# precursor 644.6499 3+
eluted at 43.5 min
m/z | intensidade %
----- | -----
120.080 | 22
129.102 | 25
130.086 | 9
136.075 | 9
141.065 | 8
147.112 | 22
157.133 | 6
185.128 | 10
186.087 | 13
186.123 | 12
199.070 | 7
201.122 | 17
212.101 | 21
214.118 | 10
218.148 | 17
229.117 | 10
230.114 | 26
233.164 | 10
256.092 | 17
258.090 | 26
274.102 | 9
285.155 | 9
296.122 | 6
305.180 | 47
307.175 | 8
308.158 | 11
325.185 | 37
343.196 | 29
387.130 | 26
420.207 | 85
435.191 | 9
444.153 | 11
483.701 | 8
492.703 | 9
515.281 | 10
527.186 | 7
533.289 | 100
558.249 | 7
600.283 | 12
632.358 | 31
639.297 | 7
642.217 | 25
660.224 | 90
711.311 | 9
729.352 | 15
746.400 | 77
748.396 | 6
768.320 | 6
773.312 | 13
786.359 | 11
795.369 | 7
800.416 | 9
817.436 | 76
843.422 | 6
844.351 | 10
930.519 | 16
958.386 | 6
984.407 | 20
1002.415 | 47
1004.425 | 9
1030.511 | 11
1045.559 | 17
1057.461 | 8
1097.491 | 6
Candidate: QTIPC(+57.02)EGTDLANVLN(+0.98)SAK 0.99
Theoretical neutral mass: 1930.9306 Da | Cleavages seen: 12 of 17 | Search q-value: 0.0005 | Neutral mass: 1930.928 Da | Residues the ladder does not order: Q1-T2, P4-C5, E6-D9
Annotated peaks:
129.102,y1-H2O
130.086,y1-NH3
147.112,y1
157.133,int. LA-CO
185.128,int. LA
186.087,int. AN
186.123,int. NV-CO
201.122,y2-NH3
212.101,b2-H2O
214.118,int. NV
218.148,y2
229.117,int. DL
230.114,b2
256.092,int. GTD-H2O
258.090,int. PC(+57.02)
274.102,int. GTD
285.155,int. ANV
305.180,y3
325.185,b3-H2O
343.196,b3
387.130,int. PC(+57.02)E
420.207,y4
444.153,int. PC(+57.02)EG
515.281,y5-H2O
533.289,y5
600.283,b5
632.358,y6
660.224,int. PC(+57.02)EGTD
711.311,b6-H2O
746.400,y7
795.369,y15++
800.416,y8-NH3
817.436,y8
930.519,y9
984.407,b9-H2O
1002.415,b9
1097.491,b10-H2O

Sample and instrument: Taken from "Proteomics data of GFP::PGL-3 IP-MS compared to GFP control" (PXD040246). The sample analysed here came from Caenorhabditis elegans. The sample: material: embryos; treatment: heat stress (26 °C); extract: GFP-Trap immunoprecipitation. The proteins had been digested by trypsin. How were the spectra acquired? On Orbitrap Exploris 480, using HCD.